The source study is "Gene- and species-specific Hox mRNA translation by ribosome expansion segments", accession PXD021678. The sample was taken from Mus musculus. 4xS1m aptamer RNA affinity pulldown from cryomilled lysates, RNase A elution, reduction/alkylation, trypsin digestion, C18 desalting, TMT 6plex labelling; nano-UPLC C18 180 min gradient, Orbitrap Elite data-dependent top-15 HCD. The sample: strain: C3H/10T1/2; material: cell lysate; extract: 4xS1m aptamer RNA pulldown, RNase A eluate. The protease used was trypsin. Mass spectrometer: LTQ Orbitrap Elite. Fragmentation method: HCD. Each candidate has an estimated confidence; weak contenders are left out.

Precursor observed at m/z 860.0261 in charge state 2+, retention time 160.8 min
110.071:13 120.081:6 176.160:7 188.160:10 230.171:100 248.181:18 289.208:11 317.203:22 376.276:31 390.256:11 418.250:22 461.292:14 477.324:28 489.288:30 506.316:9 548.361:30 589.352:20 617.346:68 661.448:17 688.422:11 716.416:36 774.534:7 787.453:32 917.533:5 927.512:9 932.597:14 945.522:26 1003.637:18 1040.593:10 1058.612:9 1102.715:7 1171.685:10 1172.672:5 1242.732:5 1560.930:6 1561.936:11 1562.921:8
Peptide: (tmt)-STAQVAASLLATK(tmt), 0.99
Molecular formula: C70[13C]8H137N17[15N]2O23 | Theoretical neutral mass: 1718.0344 Da | Bonds covered: 11 of 12 | Protein: CDKN2A-interacting protein (Cdkn2aip, Q8BI72) | Protein positions: 355-367 | Taxon: Mus musculus | Neutral mass: 1718.038 Da | Residues whose order the peaks leave open: A7-S8
Peak assignments:
110.071 13 unassigned
120.081 6 unassigned
176.160 7 unassigned
188.160 10 unassigned
230.171 100 tag ion
248.181 18 unassigned
289.208 11 a1
317.203 22 b1
376.276 31 y1
390.256 11 a2
418.250 22 b2
461.292 14 a3
477.324 28 y2
489.288 30 b3
506.316 9 unassigned
548.361 30 y3
589.352 20 a4
617.346 68 b4
661.448 17 y4
688.422 11 a5
716.416 36 b5
774.534 7 y5
787.453 32 b6
917.533 5 a8
927.512 9 b8-H2O
932.597 14 y7
945.522 26 b8
1003.637 18 y8
1040.593 10 b9-H2O
1058.612 9 b9
1102.715 7 y9
1171.685 10 b10
1172.672 5 unassigned
1242.732 5 b11
1560.930 6 unassigned
1561.936 11 unassigned
1562.921 8 unassigned